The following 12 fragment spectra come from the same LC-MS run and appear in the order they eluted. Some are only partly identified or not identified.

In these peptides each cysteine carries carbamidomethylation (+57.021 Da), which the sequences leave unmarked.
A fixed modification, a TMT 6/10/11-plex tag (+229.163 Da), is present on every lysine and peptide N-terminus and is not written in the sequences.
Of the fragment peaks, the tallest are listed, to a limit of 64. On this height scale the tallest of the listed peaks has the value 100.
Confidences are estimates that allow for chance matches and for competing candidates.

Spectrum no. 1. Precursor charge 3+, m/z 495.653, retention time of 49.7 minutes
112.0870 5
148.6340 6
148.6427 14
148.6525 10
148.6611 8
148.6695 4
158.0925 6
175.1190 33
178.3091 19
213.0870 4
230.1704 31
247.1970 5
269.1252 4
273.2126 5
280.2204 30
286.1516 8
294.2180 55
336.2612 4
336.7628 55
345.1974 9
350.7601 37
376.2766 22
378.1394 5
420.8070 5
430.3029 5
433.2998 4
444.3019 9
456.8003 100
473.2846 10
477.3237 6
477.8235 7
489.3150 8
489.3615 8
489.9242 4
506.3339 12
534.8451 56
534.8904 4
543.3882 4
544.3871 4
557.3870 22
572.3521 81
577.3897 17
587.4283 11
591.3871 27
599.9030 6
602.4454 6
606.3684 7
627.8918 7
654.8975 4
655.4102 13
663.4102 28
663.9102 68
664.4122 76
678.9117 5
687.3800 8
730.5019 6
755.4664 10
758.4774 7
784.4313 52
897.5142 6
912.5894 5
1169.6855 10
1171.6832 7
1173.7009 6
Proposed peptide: KIPDVGLQR at M+1, 0.99
Modified residues: only the fixed ones; Molecular formula: C61[13C]8H120N16[15N]2O17; Calculated monoisotopic mass: 1482.9288 Da
Matched peaks: 175.1190 y1 | 473.2846 y4 | 572.3521 y5 | 687.3800 y6 | 784.4313 y7 | 897.5142 y8 | 587.4283 b1 | 294.2180 b1(2+) | 350.7601 b2(2+) | 912.5894 b4 | 456.8003 b4(2+) | 506.3339 b5(2+) | 534.8451 b6(2+) | 591.3871 b7(2+) | 655.4102 b8(2+) | 158.0925 y1-NH3 | 286.1516 y2-NH3 | 489.3150 prec-H2O(3+) | 213.0870 int. PD | 112.0870 imm. R-NH3 | 230.1704 cleaved tag

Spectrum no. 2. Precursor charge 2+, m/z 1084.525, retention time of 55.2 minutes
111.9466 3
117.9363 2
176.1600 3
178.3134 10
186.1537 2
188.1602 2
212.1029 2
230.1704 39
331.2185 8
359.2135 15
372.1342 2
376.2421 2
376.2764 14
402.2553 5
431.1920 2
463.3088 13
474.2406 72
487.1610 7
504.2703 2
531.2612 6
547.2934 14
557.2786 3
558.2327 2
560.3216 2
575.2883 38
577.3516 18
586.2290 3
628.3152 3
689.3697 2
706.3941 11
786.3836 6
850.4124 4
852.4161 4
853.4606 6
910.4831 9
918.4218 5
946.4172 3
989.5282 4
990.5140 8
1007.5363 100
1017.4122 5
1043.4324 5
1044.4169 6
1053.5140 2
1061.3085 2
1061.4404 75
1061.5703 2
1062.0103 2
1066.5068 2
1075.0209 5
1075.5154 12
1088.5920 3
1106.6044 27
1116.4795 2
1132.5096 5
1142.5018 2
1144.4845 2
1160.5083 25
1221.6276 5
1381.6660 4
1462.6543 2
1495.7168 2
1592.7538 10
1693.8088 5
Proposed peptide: EDTPNCDVPGFENSK at M+1, 0.99
Modified residues: only the fixed ones; Molecular formula: C86[13C]8H145N21[15N]2O33S; Calculated monoisotopic mass: 2166.0305 Da
Matched peaks: 376.2764 y1 | 463.3088 y2 | 577.3516 y3 | 706.3941 y4 | 853.4606 y5 | 910.4831 y6 | 1007.5363 y7 | 504.2703 y7(2+) | 1106.6044 y8 | 1221.6276 y9 | 1381.6660 y10 | 1495.7168 y11 | 1592.7538 y12 | 1693.8088 y13 | 359.2135 b1 | 474.2406 b2 | 575.2883 b3 | 786.3836 b5 | 946.4172 b6 | 1061.4404 b7 | 1160.5083 b8 | 560.3216 y3-NH3 | 689.3697 y4-NH3 | 989.5282 y7-H2O | 990.5140 y7-NH3 | 1088.5920 y8-H2O | 557.2786 b3-H2O | 1043.4324 b7-H2O | 1044.4169 b7-NH3 | 1142.5018 b8-H2O | 331.2185 a1 | 547.2934 a3 | 918.4218 a6 | 1132.5096 a8 | 1075.0209 prec-H2O(2+) | 1075.5154 prec-NH3(2+) | 212.1029 int. PN | 372.1342 int. PNC | 431.1920 int. PGFE | 487.1610 int. PNCD | 586.2290 int. PNCDV | 230.1704 cleaved tag

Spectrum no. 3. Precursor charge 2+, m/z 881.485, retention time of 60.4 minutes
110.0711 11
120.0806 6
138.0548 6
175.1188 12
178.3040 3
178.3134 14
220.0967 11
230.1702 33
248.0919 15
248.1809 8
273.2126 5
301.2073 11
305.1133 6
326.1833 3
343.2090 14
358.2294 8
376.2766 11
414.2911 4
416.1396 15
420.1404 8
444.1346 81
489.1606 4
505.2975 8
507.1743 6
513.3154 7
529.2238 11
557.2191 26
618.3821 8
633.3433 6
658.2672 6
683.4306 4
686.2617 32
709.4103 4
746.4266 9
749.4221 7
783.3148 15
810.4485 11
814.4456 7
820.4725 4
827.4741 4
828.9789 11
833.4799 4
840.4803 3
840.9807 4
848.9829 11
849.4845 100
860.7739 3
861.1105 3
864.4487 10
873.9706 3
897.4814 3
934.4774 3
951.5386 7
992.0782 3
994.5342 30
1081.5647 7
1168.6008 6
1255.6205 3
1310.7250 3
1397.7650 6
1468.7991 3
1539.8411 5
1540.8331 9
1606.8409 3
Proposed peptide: ASGTSLPAQGLM(ox)GLGR at M+1, 0.40 / other, 0.60
Matched peaks: 175.1188 y1 | 301.2073 b1 | 633.3433 b5 | 746.4266 b6 | 951.5386 y10-CH4SO | 1081.5647 b10-H2O | 273.2126 a1 | 848.9829 prec-CH4SO(2+) | 230.1702 cleaved tag | 849.4845 prec-CH4SO(2+) isotope

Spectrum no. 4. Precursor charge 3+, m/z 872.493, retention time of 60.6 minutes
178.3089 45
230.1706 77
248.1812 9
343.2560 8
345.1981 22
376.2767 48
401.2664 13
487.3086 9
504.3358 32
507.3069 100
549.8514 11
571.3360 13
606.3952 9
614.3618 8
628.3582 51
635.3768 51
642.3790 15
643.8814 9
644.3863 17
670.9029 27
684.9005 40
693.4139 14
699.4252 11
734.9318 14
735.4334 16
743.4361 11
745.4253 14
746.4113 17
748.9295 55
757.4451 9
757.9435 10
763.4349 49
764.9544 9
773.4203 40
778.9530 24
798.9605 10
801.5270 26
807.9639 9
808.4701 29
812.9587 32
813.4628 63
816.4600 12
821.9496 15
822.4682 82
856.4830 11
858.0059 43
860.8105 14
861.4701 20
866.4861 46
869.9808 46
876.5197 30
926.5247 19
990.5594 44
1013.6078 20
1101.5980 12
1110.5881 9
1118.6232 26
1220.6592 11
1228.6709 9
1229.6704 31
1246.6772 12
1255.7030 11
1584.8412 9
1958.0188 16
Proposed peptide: DVKPDQNLQQNLQMQK at M+1, 0.99
Modified residues: only the fixed ones; Molecular formula: C104[13C]12H195N28[15N]3O34S; Calculated monoisotopic mass: 2613.4517 Da
Matched peaks: 376.2767 y1 | 504.3358 y2 | 635.3768 y3 | 763.4349 y4 | 876.5197 y5 | 990.5594 y6 | 1118.6232 y7 | 1246.6772 y8 | 345.1981 b1 | 801.5270 b3 | 401.2664 b3(2+) | 1013.6078 b5 | 507.3069 b5(2+) | 571.3360 b6(2+) | 1255.7030 b7 | 628.3582 b7(2+) | 684.9005 b8(2+) | 748.9295 b9(2+) | 812.9587 b10(2+) | 869.9808 b11(2+) | 926.5247 b12(2+) | 487.3086 y2-NH3 | 745.4253 y4-H2O | 746.4113 y4-NH3 | 1101.5980 y7-NH3 | 1584.8412 y11-NH3 | 861.4701 b11-NH3(2+) | 866.4861 prec-NH3(3+) | 230.1706 cleaved tag | 813.4628 b10(2+) isotope

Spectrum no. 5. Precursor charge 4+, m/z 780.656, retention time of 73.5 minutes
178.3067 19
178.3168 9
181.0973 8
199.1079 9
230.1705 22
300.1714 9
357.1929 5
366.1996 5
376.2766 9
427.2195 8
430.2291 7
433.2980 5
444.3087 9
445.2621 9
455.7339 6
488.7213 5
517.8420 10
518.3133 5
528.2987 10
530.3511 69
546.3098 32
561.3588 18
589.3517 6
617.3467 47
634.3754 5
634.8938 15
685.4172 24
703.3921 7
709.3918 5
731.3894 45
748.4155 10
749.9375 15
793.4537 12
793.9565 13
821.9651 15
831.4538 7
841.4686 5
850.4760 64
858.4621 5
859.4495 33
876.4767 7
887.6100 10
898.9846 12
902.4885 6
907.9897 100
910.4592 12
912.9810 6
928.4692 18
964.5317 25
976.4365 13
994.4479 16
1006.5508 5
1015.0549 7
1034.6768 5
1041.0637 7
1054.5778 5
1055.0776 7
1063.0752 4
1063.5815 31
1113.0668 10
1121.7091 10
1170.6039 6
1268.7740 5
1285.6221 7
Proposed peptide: GTGTANQCPTIDGGSETFSFKAGK at M+1, 0.90
Modified residues: only the fixed ones; Molecular formula: C126[13C]12H219N32[15N]3O44S; Calculated monoisotopic mass: 3117.6009 Da
Matched peaks: 376.2766 y1 | 433.2980 y2 | 445.2621 b3 | 546.3098 b4 | 617.3467 b5 | 731.3894 b6 | 859.4495 b7 | 528.2987 b4-H2O | 518.3133 a4 | 589.3517 a5 | 703.3921 a6 | 831.4538 a7 | 230.1705 cleaved tag

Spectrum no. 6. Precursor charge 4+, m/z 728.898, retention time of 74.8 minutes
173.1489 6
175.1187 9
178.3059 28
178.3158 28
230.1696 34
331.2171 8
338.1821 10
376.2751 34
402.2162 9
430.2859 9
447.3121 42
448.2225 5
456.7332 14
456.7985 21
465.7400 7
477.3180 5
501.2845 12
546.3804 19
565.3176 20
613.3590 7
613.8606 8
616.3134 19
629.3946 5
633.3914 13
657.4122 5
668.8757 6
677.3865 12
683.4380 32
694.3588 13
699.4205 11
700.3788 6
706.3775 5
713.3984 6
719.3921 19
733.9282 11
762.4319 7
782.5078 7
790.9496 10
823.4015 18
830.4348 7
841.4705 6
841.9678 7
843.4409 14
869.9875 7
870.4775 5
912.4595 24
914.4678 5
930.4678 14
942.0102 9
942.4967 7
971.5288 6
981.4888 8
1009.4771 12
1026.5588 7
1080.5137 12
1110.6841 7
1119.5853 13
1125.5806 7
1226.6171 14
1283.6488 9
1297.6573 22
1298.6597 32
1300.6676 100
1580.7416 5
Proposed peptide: GDVN(deam)NISVGSGTNIQDNTLVHVAK at M+1, 0.90
Modified residues: deamidation on N4; Molecular formula: C118[13C]8H209N33[15N]2O43; Calculated monoisotopic mass: 2910.5453 Da
Matched peaks: 376.2751 y1 | 447.3121 y2 | 546.3804 y3 | 683.4380 y4 | 782.5078 y5 | 1110.6841 y8 | 613.3590 y9(2+) | 677.3865 y10(2+) | 733.9282 y11(2+) | 790.9496 y12(2+) | 841.4705 y13(2+) | 869.9875 y14(2+) | 942.0102 y16(2+) | 402.2162 b2 | 501.2845 b3 | 616.3134 b4 | 843.4409 b6 | 930.4678 b7 | 430.2859 y2-NH3 | 668.8757 y10-NH3(2+) | 912.4595 b7-H2O | 230.1696 cleaved tag | 613.8606 y9(2+) isotope | 841.9678 y13(2+) isotope

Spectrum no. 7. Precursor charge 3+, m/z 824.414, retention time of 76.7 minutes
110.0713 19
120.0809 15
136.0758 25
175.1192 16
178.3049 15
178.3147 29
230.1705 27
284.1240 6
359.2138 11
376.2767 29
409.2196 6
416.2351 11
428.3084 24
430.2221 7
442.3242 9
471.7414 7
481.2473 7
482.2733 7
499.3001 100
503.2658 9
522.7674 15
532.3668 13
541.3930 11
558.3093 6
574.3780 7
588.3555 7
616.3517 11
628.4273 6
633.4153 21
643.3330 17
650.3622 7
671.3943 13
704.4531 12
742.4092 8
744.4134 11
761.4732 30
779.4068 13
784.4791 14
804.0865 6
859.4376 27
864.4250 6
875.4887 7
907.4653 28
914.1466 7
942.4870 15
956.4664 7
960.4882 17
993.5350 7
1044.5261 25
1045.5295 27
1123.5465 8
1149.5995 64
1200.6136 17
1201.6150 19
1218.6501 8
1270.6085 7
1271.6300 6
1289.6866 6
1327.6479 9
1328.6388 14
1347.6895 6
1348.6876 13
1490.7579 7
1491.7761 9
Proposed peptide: ADSLQDTYFGVHQEQLYAR at M+1, 0.99
Modified residues: only the fixed ones; Molecular formula: C107[13C]4H165N28[15N]O35; Calculated monoisotopic mass: 2469.2127 Da
Matched peaks: 175.1192 y1 | 409.2196 y3 | 650.3622 y5 | 779.4068 y6 | 907.4653 y7 | 1044.5261 y8 | 522.7674 y8(2+) | 1200.6136 y10 | 1347.6895 y11 | 416.2351 b2 | 503.2658 b3 | 616.3517 b4 | 744.4134 b5 | 859.4376 b6 | 960.4882 b7 | 1123.5465 b8 | 1270.6085 b9 | 1327.6479 b10 | 588.3555 a4 | 110.0713 imm. H | 120.0809 imm. F | 136.0758 imm. Y | 230.1705 cleaved tag | 1045.5295 y8 isotope | 1201.6150 y10 isotope | 1348.6876 y11 isotope

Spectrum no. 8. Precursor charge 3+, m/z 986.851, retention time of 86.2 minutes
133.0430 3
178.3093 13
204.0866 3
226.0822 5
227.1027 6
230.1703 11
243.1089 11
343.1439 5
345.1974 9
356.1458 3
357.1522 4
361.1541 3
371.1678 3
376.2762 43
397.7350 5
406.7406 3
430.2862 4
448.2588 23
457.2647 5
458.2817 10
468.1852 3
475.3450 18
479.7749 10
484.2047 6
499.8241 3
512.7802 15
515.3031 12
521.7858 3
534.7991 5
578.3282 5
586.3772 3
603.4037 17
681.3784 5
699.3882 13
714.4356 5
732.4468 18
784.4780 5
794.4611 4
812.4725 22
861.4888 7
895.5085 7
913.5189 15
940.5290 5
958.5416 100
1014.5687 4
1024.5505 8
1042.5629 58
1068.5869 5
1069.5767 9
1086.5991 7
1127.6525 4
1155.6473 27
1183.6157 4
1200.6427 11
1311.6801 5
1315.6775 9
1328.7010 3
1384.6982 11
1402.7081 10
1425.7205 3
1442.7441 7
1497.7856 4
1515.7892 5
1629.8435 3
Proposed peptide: DIGPSLTEICSINQNQPEEQVK at M+1, 0.99
Modified residues: only the fixed ones; Molecular formula: C120[13C]8H211N31[15N]2O44S; Calculated monoisotopic mass: 2956.5217 Da
Matched peaks: 376.2762 y1 | 475.3450 y2 | 603.4037 y3 | 732.4468 y4 | 861.4888 y5 | 958.5416 y6 | 479.7749 y6(2+) | 1086.5991 y7 | 1200.6427 y8 | 1328.7010 y9 | 1442.7441 y10 | 345.1974 b1 | 458.2817 b2 | 515.3031 b3 | 699.3882 b5 | 812.4725 b6 | 913.5189 b7 | 1042.5629 b8 | 1155.6473 b9 | 1315.6775 b10 | 1402.7081 b11 | 1515.7892 b12 | 1629.8435 b13 | 586.3772 y3-NH3 | 714.4356 y4-H2O | 940.5290 y6-H2O | 1068.5869 y7-H2O | 1069.5767 y7-NH3 | 534.7991 y7-H2O(2+) | 1183.6157 y8-NH3 | 1311.6801 y9-NH3 | 1425.7205 y10-NH3 | 681.3784 b5-H2O | 794.4611 b6-H2O | 895.5085 b7-H2O | 1024.5505 b8-H2O | 1384.6982 b11-H2O | 1497.7856 b12-H2O | 430.2862 a2 | 784.4780 a6 | 1014.5687 a8 | 1127.6525 a9 | 227.1027 int. PE | 243.1089 int. NQ | 343.1439 int. ICS-H2O | 356.1458 int. PEE | 357.1522 int. NQN | 361.1541 int. ICS | 371.1678 int. QNQ | 457.2647 int. LTEI | 484.2047 int. QPEE | 133.0430 imm. C(cam) | 230.1703 cleaved tag

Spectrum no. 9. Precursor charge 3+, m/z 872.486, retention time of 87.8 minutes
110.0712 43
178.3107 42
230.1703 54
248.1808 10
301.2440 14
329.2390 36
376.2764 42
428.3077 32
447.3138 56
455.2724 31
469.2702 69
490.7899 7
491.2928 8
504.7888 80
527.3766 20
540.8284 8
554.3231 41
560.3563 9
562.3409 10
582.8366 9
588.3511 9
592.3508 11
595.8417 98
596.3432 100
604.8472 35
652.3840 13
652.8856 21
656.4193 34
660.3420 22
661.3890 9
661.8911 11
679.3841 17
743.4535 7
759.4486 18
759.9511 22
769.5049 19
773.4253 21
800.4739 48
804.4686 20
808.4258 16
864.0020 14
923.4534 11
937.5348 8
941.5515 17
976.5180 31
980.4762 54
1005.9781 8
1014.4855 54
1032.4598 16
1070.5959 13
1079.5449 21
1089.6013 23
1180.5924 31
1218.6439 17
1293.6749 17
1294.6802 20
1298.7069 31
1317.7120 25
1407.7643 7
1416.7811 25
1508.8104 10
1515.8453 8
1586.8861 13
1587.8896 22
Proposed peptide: ELLSAGHAVTILTVGDESSEK at M+1, 0.98
Modified residues: only the fixed ones; Molecular formula: C108[13C]8H194N26[15N]2O39; Calculated monoisotopic mass: 2613.4267 Da
Matched peaks: 376.2764 y1 | 592.3508 y3 | 679.3841 y4 | 808.4258 y5 | 923.4534 y6 | 980.4762 y7 | 1079.5449 y8 | 1180.5924 y9 | 1293.6749 y10 | 743.4535 b5 | 800.4739 b6 | 937.5348 b7 | 469.2702 b7(2+) | 504.7888 b8(2+) | 554.3231 b9(2+) | 604.8472 b10(2+) | 661.3890 b11(2+) | 595.8417 b10-H2O(2+) | 652.3840 b11-H2O(2+) | 759.4486 b13-H2O(2+) | 110.0712 imm. H | 230.1703 cleaved tag | 596.3432 b10-H2O(2+) isotope | 652.8856 b11-H2O(2+) isotope | 661.8911 b11(2+) isotope | 759.9511 b13-H2O(2+) isotope | 1294.6802 y10 isotope

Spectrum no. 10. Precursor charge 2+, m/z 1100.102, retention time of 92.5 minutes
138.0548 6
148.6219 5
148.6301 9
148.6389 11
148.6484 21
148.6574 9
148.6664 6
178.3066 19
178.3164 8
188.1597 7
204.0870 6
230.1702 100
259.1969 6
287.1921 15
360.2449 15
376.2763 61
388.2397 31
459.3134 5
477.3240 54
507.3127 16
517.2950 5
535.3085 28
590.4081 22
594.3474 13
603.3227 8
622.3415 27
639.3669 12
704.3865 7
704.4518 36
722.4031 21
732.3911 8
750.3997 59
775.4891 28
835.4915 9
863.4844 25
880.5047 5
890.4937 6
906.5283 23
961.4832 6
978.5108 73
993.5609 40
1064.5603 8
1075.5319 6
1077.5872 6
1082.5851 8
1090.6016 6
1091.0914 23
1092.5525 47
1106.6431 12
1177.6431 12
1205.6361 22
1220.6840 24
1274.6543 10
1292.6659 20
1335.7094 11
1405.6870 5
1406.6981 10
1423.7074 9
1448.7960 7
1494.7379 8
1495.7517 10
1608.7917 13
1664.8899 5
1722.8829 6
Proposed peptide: GTFSQLDNLSMANITK at M+1, 0.99
Modified residues: only the fixed ones; Molecular formula: C90[13C]8H162N22[15N]2O30S; Calculated monoisotopic mass: 2197.1818 Da
Matched peaks: 376.2763 y1 | 477.3240 y2 | 590.4081 y3 | 704.4518 y4 | 775.4891 y5 | 906.5283 y6 | 993.5609 y7 | 1106.6431 y8 | 1220.6840 y9 | 1335.7094 y10 | 1448.7960 y11 | 287.1921 b1 | 388.2397 b2 | 535.3085 b3 | 622.3415 b4 | 750.3997 b5 | 863.4844 b6 | 978.5108 b7 | 1092.5525 b8 | 1205.6361 b9 | 1292.6659 b10 | 1423.7074 b11 | 1494.7379 b12 | 1608.7917 b13 | 459.3134 y2-H2O | 517.2950 b3-H2O | 732.3911 b5-H2O | 961.4832 b7-NH3 | 1075.5319 b8-NH3 | 1274.6543 b10-H2O | 259.1969 a1 | 360.2449 a2 | 507.3127 a3 | 594.3474 a4 | 722.4031 a5 | 835.4915 a6 | 1064.5603 a8 | 1177.6431 a9 | 1090.6016 prec-H2O(2+) | 1091.0914 prec-NH3(2+) | 230.1702 cleaved tag | 1495.7517 b12 isotope

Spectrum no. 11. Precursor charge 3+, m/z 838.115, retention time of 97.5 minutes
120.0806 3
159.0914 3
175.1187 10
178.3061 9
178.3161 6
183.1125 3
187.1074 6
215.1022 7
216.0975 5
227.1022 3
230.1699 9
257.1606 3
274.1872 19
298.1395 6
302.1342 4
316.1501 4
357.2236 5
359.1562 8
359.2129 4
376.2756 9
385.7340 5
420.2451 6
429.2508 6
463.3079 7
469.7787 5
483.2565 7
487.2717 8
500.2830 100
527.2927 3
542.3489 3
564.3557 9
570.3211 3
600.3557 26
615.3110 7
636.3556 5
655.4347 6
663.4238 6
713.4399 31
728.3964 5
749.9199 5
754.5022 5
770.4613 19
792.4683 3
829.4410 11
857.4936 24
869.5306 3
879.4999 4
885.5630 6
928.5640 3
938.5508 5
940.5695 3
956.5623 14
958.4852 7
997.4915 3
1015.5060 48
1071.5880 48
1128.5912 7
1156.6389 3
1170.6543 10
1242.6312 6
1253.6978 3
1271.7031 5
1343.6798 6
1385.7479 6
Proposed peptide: VNVIVDASEAEEFSEVTSK at M+1, 0.90
Modified residues: only the fixed ones; Molecular formula: C104[13C]8H181N23[15N]2O39; Calculated monoisotopic mass: 2510.3158 Da
Matched peaks: 376.2756 y1 | 463.3079 y2 | 564.3557 y3 | 663.4238 y4 | 792.4683 y5 | 879.4999 y6 | 542.3489 b3 | 655.4347 b4 | 754.5022 b5 | 869.5306 b6 | 940.5695 b7 | 1156.6389 b9 | 120.0806 imm. F | 230.1699 cleaved tag

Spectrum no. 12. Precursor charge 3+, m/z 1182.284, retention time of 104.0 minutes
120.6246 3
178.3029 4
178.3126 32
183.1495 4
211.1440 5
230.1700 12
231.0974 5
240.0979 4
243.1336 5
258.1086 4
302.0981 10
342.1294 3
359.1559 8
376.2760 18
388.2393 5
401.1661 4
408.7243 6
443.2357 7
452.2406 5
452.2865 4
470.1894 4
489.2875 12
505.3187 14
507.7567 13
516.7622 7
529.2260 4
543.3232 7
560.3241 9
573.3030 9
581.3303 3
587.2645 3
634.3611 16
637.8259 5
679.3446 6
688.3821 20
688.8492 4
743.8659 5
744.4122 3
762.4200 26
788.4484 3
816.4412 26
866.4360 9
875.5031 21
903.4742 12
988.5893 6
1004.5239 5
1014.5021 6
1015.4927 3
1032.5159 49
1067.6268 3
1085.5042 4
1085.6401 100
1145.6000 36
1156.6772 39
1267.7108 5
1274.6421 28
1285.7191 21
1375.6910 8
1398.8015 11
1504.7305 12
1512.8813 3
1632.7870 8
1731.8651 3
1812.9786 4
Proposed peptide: SATAQQSEIETEQVGEDLLEAPLLQEEK at M+1, 0.99
Modified residues: only the fixed ones; Molecular formula: C146[13C]8H253N35[15N]2O57; Calculated monoisotopic mass: 3542.8245 Da
Matched peaks: 376.2760 y1 | 505.3187 y2 | 634.3611 y3 | 762.4200 y4 | 875.5031 y5 | 988.5893 y6 | 1085.6401 y7 | 543.3232 y7(2+) | 1156.6772 y8 | 1285.7191 y9 | 1398.8015 y10 | 1812.9786 y14 | 388.2393 b2 | 489.2875 b3 | 560.3241 b4 | 688.3821 b5 | 816.4412 b6 | 903.4742 b7 | 1032.5159 b8 | 1145.6000 b9 | 1274.6421 b10 | 1375.6910 b11 | 1504.7305 b12 | 1632.7870 b13 | 1731.8651 b14 | 744.4122 y4-H2O | 1067.6268 y7-H2O | 1267.7108 y9-H2O | 1014.5021 b8-H2O | 1015.4927 b8-NH3 | 788.4484 a6 | 1004.5239 a8 | 183.1495 int. PL-CO | 211.1440 int. PL | 231.0974 int. ET | 240.0979 int. EQ-H2O | 243.1336 int. EI | 258.1086 int. EQ | 302.0981 int. GED | 359.1559 int. TEQ | 401.1661 int. VGED | 452.2865 int. PLLQ | 581.3303 int. PLLQE | 230.1700 cleaved tag

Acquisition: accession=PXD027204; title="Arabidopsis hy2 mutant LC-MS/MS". Taxon: Arabidopsis thaliana. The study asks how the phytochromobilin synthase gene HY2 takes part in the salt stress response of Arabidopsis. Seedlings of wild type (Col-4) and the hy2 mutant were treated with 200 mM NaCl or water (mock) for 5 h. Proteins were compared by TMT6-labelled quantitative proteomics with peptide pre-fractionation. The sample: strain: Col-4; material: seedlings; genotype: wild type; medium: half-strength Murashige and Skoog, 1% sucrose, agar; fraction: 5. Digestion was done with trypsin. Acquisition: HCD on Orbitrap Fusion Lumos.